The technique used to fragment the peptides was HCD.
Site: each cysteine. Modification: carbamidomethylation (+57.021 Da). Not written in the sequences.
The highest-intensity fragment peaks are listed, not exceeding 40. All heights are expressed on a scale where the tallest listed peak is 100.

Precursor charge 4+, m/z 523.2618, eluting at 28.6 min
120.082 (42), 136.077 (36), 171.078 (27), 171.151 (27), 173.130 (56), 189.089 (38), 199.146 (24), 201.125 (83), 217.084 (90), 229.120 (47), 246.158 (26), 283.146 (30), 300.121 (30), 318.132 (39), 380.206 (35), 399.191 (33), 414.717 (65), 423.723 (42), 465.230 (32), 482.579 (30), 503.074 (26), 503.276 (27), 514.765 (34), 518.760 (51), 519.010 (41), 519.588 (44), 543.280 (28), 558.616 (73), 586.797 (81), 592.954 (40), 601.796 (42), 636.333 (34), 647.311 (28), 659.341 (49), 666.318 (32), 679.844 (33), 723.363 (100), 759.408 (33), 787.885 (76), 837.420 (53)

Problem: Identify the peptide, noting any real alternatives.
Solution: TDTVVESSVSGDHSGTLRRS - 99%

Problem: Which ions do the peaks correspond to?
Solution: 171.15 (internal VV-28), 173.13 (internal TV-28), 189.09 (a2), 199.15 (internal VV), 201.13 (internal TV), 217.08 (b2), 229.12 (internal VE), 300.12 (b3-18), 318.13 (b3), 399.19 (b4-18), 482.58 (y14^3), 514.77 (y9^2), 518.76 (p-18^4), 519.01 (p-17^4), 543.28 (y10^2), 558.62 (y16^3), 586.80 (y11^2), 636.33 (y12^2), 679.84 (y13^2), 723.36 (y14^2), 787.89 (y15^2), 837.42 (y16^2)